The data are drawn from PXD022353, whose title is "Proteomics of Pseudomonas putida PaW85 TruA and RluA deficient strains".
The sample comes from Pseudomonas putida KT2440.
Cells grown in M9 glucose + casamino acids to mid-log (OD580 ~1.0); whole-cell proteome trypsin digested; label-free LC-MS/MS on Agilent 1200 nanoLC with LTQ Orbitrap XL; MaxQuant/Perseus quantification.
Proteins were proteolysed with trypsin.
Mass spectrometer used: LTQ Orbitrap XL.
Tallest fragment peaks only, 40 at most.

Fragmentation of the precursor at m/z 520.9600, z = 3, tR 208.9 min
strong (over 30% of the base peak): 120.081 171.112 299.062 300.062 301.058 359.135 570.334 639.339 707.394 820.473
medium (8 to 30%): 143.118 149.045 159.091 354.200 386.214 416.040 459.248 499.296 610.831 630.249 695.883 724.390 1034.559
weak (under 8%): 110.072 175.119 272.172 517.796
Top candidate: LGLGWDVLHALNPR
Reliability: high
Modifications: none
Error: +0.6 ppm
Matched intensity: 63%
Cleavages seen: 12 of 13
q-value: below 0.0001
Observed mass: 1559.858 Da
Residues the ladder does not order: D6-V7
Explained peaks: 110.07 [immonium H], 143.12 [a2], 159.09 [immonium W], 171.11 [b2], 175.12 [y1], 272.17 [y2], 354.20 [y6²⁺], 359.14 [internal GWD], 386.21 [y3], 499.30 [y4], 517.80 [y9²⁺], 570.33 [y5], 610.83 [y10²⁺], 639.34 [y11²⁺], 695.88 [y12²⁺], 707.39 [y6], 724.39 [y13²⁺], 820.47 [y7], 1034.56 [y9]